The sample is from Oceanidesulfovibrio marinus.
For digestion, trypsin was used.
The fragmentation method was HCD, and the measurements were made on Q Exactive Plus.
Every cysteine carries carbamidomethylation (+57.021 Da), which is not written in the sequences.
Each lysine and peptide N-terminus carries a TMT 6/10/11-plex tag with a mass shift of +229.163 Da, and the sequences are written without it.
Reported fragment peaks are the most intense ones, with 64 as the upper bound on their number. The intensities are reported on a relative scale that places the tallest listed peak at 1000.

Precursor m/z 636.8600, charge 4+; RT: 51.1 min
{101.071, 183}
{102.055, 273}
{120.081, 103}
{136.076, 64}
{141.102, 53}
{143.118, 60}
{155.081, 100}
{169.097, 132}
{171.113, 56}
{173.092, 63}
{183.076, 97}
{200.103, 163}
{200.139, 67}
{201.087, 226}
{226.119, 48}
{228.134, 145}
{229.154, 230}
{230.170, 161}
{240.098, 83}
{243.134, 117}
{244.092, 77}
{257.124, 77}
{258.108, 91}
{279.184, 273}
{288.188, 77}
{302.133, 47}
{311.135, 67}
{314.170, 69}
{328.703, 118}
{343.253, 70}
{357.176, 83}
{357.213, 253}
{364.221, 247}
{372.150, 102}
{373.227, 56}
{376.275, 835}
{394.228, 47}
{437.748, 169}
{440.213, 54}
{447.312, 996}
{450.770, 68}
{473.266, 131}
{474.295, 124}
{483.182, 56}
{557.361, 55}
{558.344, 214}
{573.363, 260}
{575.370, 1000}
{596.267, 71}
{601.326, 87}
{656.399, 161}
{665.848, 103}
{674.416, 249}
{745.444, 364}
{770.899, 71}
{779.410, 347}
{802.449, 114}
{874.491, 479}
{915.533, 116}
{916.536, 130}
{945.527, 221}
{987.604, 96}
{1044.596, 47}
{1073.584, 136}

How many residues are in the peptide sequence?
The peptide has 19 residues.

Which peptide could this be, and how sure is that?
LMVTAEAQQENIIEAVQAK (confidence 0.99)

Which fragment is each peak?
101.071: Q immonium | 102.055: E immonium | 143.118: AV-28 internal | 155.081: TA-18 internal | 171.113: AV internal | 173.092: TA internal | 183.076: AE-18 internal | 200.103: AQ internal | 200.139: NI-28 internal | 201.087: AE internal | 228.134: NI internal | 230.170: cleaved tag | 240.098: QE-18 internal | 243.134: IE internal | 244.092: EN internal | 257.124: QQ internal | 258.108: QE internal | 288.188: y3(2+) | 302.133: TAE internal | 314.170: IEA internal | 343.253: b1 | 357.176: ENI internal | 372.150: QEN internal | 376.275: y1 | 447.312: y2 | 474.295: b2 | 557.361: y3-18 | 558.344: y3-17 | 573.363: b3 | 575.370: y3 | 656.399: b4-18 | 674.416: b4 | 745.444: b5 | 874.491: b6 | 945.527: b7 | 987.604: y7 | 1073.584: b8

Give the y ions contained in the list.
y1, y2, y3 and y7.

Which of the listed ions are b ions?
b1, b2, b3, b4, b5, b6, b7 and b8.